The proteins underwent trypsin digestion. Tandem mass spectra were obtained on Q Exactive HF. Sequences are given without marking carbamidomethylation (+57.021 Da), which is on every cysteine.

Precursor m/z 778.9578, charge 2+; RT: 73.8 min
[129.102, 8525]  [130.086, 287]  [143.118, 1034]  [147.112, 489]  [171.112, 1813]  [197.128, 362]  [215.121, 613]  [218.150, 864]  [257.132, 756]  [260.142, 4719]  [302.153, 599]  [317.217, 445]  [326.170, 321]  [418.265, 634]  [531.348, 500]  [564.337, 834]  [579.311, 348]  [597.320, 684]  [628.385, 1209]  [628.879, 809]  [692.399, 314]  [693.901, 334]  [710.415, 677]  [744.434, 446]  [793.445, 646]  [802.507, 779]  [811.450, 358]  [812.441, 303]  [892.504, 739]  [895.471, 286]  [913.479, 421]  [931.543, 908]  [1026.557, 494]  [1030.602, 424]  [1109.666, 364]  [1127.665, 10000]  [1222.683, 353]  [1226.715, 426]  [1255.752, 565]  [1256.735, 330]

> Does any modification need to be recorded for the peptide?
The answer is no.

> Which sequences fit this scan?
AVMKPVEGTILTVAK (prob. 99%)

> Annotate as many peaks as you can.
m/z 129.102: y1-H2O
m/z 130.086: y1-NH3
m/z 143.118: a2
m/z 147.112: y1
m/z 171.112: b2
m/z 197.128: internal PV
m/z 218.150: y2
m/z 260.142: internal MK
m/z 302.153: b3
m/z 317.217: y3
m/z 326.170: internal PVE
m/z 418.265: y4
m/z 531.348: y5
m/z 564.337: y11 2+
m/z 597.320: internal PVEGTI
m/z 628.385: y12 2+
m/z 693.901: y13 2+
m/z 802.507: y8
m/z 812.441: b8
m/z 895.471: b9-H2O
m/z 913.479: b9
m/z 931.543: y9
m/z 1026.557: b10
m/z 1030.602: y10
m/z 1109.666: y11-H2O
m/z 1127.665: y11
m/z 1222.683: b12-H2O
m/z 1255.752: y12

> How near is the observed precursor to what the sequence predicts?
Calculated m/z: 778.9577; error: +0.2 ppm.

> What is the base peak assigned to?
m/z 1127.665, ion y11, the last 11 residues (PVEGTILTVAK), charge 1+.

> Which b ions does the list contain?
b2, b3, b8, b9 and b10.

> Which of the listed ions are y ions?
y1, y2, y3, y4, y5, y8, y9, y10, y11, y12 and y13.